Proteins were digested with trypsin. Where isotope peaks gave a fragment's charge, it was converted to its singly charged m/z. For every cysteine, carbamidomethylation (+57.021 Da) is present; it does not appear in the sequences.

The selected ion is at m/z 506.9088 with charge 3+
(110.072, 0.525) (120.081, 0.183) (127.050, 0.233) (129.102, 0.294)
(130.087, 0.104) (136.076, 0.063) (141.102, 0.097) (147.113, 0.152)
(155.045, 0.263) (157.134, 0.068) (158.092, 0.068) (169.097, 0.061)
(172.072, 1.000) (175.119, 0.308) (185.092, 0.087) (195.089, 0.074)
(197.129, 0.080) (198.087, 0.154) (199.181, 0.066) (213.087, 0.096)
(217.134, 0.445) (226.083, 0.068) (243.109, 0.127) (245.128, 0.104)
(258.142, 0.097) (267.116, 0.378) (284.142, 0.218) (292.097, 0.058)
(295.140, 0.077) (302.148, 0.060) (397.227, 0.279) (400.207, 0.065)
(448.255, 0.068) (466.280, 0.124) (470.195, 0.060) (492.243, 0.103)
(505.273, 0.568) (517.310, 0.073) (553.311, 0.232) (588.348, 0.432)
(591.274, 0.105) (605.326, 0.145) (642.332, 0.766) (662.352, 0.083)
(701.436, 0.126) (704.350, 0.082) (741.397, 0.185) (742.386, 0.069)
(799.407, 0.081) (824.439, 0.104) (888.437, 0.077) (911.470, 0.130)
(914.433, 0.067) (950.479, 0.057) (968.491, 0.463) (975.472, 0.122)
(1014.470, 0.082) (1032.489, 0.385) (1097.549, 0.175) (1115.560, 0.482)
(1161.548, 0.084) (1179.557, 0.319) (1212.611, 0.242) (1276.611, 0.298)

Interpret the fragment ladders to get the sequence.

The precursor at m/z 506.9088 with charge 3+ has a neutral mass of 1517.705 Da.

y ions: C-terminus first, starting mass water plus a proton (19.018):
y1 175.119: +156.101 = R
y(n) 448.255: +273.136 = a stretch of undetermined residues
y(n) 505.273: +57.018 = G
y(n) 642.332: +137.059 = H
y(n) 741.397: +99.065 = V
y(n) 888.437: +147.040 = M(+15.99)
y(n) 975.472: +87.035 = S
y(n) 1032.489: +57.017 = G
y(n) 1179.557: +147.068 = F
y(n) 1276.611: +97.054 = P
The whole peptide (MH+) lies 242.10 above the last y ion, matching a gap that fits N + Q (order open)

The b-ion series, read from the N-terminus, with a start of 1.007 (one proton):
b2 172.072: +171.065 = a gap that fits G + N (order open)
b3 243.109: +71.037 = A

The steps fix (171.065 Da)APFGSM(+15.99)VHG(273.136 Da)R, where a mass stands for residues that they leave open.

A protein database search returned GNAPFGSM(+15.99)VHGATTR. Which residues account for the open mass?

171.065 = GN (calculated 171.064)
273.136 = ATT (calculated 273.132)
Whole peptide: calculated 1517.705 Da, measured 1517.705.

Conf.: very high, 99%
Explained peaks: 175.119 = y1, 448.255 = y4, 505.273 = y5, 642.332 = y6, 741.397 = y7, 888.437 = y8, 975.472 = y9, 1032.489 = y10, 1179.557 = y11, 1276.611 = y12, 172.072 = b2, 243.109 = b3, 158.092 = y1-NH3, 824.439 = y8-CH4SO, 911.470 = y9-CH4SO, 968.491 = y10-CH4SO, 1014.470 = y10-H2O, 1115.560 = y11-CH4SO, 1161.548 = y11-H2O, 1212.611 = y12-CH4SO, 155.045 = b2-NH3, 226.083 = b3-NH3, 141.102 = int AP-CO, 169.097 = int AP, 195.089 = int HG, 217.134 = int PF-CO, 245.128 = int PF, 292.097 = int GSM(+15.99), 302.148 = int PFG, 110.072 = imm H, 120.081 = imm F